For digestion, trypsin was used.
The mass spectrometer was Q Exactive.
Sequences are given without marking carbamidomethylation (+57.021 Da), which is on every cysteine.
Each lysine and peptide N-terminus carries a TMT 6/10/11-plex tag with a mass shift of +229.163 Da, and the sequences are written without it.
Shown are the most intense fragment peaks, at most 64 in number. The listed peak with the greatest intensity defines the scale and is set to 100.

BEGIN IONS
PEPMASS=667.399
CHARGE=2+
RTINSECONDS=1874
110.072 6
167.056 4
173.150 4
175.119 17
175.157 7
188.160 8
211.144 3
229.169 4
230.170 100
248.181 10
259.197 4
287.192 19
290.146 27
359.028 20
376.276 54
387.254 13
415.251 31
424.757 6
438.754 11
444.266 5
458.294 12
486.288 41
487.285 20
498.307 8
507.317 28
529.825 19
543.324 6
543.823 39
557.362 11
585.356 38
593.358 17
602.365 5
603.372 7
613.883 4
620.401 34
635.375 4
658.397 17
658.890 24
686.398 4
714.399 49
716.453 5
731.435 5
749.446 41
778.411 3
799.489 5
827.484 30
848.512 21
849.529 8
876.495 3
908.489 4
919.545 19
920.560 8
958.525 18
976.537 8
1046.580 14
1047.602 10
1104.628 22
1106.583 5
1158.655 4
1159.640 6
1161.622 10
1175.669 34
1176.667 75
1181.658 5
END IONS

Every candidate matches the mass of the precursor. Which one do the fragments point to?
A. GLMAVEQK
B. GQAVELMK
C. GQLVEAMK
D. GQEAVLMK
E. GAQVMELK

B, i.e. GQAVELMK. Ion types: b and y; matched: 4 for A, 15 for B, 8 for C, 10 for D and 9 for E.

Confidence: 99%
Fragment ions: 230.17 [tag ion], 376.28 [y1], 714.40 [b5], 486.29 [b3], 749.45 [y4], 585.36 [b4], 620.40 [y3], 415.25 [b2], 827.48 [b6], 507.32 [y2], 658.89 [prec-17^2], 848.51 [y5], 287.19 [b1], 919.55 [y6], 958.53 [b7], 658.40 [prec-18^2], 387.25 [a2], 458.29 [a3], 557.36 [a4], 1047.60 [y7], 603.37 [y3-17], 424.76 [y5^2], 731.44 [y4-18], 799.49 [a6], 259.20 [a1]